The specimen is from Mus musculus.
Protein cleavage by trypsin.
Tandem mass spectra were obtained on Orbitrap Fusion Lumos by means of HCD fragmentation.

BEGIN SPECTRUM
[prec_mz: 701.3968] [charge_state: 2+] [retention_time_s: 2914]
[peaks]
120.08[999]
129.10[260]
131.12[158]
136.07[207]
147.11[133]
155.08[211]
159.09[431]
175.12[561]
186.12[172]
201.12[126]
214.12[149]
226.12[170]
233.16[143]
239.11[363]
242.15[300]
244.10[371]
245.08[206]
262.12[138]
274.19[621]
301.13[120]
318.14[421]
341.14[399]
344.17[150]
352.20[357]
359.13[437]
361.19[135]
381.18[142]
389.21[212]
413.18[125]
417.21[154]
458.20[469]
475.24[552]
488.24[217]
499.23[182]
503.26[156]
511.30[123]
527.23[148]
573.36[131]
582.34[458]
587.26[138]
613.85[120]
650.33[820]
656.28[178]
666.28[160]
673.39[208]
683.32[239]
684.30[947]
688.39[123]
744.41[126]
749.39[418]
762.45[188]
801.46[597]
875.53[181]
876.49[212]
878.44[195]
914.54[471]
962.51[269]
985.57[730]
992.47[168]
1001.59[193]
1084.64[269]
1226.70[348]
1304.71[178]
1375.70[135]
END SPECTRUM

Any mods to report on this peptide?
Negative.

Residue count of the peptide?
Residue count: 13.

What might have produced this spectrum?
PGYVAIQALLSNR
Posterior probability: 0.99

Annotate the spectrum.
immonium Y at 136.07 | b2+ at 155.08 | y1+ at 175.12 | b3+ at 318.14 | a4+ at 389.21 | b4+ at 417.21 | b5+ at 488.24 | y6+ at 673.39 | y7+ at 801.46 | y8+ at 914.54 | y9+ at 985.57 | y10+ at 1084.64 | y12+ at 1304.71

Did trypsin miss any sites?
The peptide contains none.

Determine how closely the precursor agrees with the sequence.
Against the calculated m/z of 701.3961, the error is +1.0 ppm.

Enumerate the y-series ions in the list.
y1, y6, y7, y8, y9, y10 and y12.

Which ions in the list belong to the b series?
b2, b3, b4 and b5.